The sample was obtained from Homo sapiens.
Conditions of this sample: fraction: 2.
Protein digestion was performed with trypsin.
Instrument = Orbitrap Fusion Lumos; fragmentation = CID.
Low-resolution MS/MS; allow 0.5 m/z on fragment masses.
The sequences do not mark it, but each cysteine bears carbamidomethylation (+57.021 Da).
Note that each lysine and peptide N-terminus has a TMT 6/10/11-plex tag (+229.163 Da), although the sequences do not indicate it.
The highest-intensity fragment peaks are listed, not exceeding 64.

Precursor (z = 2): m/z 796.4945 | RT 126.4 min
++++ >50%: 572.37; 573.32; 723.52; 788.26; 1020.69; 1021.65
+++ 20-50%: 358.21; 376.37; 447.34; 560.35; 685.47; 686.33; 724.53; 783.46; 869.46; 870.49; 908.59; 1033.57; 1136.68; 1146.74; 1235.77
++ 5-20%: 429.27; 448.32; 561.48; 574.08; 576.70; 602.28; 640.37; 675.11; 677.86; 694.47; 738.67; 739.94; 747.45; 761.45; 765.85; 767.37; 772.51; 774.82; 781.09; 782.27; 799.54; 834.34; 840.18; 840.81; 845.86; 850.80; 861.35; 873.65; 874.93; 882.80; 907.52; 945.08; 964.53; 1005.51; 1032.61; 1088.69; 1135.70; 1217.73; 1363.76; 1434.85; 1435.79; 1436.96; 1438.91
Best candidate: QVDLLAYIAK [0.99]
Modified residues: only the fixed ones; Error: -0.4 ppm; Intensity explained: 36%; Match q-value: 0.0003; Residues the ladder does not order: L5-A6
Ions assigned: 572.37 = b3, 1020.69 = y7, 723.52 = y4, 447.34 = y2, 376.37 = y1, 560.35 = y3, 724.53 = y4 13C, 358.21 = b1, 869.46 = b6, 685.47 = b4, 1032.61 = b7, 907.52 = y6, 448.32 = y2 13C, 1217.73 = y9-NH3, 1135.70 = y8, 561.48 = y3 13C